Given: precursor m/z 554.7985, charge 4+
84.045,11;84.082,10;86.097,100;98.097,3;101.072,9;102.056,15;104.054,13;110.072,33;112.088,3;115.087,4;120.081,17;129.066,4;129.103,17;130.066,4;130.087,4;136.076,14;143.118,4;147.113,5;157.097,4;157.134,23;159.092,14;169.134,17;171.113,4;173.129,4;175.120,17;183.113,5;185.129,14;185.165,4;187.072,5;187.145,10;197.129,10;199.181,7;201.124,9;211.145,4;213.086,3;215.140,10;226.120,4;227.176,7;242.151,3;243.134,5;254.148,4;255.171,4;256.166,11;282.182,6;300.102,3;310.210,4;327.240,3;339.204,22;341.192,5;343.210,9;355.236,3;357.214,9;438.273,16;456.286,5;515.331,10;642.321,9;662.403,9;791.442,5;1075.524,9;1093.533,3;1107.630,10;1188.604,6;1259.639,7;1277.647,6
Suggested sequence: ELIDAHREELAALITAEHGK (90%)
Mods: none
Explained intensity: 43%
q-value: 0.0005
Order not fixed by the main ion series: E1-L2, I3-E9, L10-A11, A12-I14, T15-E17, H18-G19
Peak annotations:
86.097: L/I immonium
110.072: H immonium
129.103: y1-H2O
102.056: a1
256.166: int. LAA
84.045: E-H2O immonium
215.140: a2
84.082: K-NH3 immonium
1075.524: b9-H2O
642.321: y6
1259.639: b11-H2O
1188.604: b10-H2O
1277.647: b11
341.192: y3
147.113: y1
243.134: b2
130.087: y1-NH3
1093.533: b9
112.088: R-NH3 immonium

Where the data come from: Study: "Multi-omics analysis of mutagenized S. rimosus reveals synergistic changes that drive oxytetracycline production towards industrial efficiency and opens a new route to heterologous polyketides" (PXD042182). Sample source (organism): Streptomyces rimosus subsp. rimosus. Sample details: material: cells. Cleaved with trypsin. Instrument: Q Exactive HF. Fragments with a clear isotope pattern were recalculated as singly charged ions.